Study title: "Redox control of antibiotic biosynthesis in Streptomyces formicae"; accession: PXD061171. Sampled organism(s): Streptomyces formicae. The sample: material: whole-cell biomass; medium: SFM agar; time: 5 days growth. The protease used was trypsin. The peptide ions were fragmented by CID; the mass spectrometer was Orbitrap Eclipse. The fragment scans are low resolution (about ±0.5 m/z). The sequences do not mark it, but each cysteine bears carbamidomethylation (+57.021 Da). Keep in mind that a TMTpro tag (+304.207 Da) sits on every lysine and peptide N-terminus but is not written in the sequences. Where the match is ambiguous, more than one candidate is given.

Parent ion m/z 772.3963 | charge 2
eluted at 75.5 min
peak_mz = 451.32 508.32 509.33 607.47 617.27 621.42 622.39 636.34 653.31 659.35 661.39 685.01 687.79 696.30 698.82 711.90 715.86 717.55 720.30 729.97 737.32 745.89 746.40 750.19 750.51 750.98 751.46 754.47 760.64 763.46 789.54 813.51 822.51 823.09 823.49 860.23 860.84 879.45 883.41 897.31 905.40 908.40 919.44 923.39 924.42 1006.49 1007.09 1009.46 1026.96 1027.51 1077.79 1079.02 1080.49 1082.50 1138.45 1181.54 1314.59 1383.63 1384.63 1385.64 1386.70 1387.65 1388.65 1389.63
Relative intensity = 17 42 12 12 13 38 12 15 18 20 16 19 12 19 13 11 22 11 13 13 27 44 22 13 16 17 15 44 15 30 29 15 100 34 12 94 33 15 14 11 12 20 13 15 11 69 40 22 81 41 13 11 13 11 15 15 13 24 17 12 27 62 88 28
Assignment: TETPWYVMGR, 90%
PTMs: only the fixed ones; Molecular formula: C64[13C]7H107N15[15N]2O19S; Share of listed intensity explained: 9%; Bonds covered: 6 of 9; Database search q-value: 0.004; Protein: Peptidase C39-like domain-containing protein (KY5_1182c, A0A291Q361); Residues: 136-145; Species: Streptomyces formicae; Measured neutral mass: 1542.778 Da
What each peak is: 763.46 is prec-H2O++, 1009.46 is y8, 908.40 is y7, 636.34 is b3, 1138.45 is y9, 1181.54 is b7, 919.44 is b5, 1082.50 is b6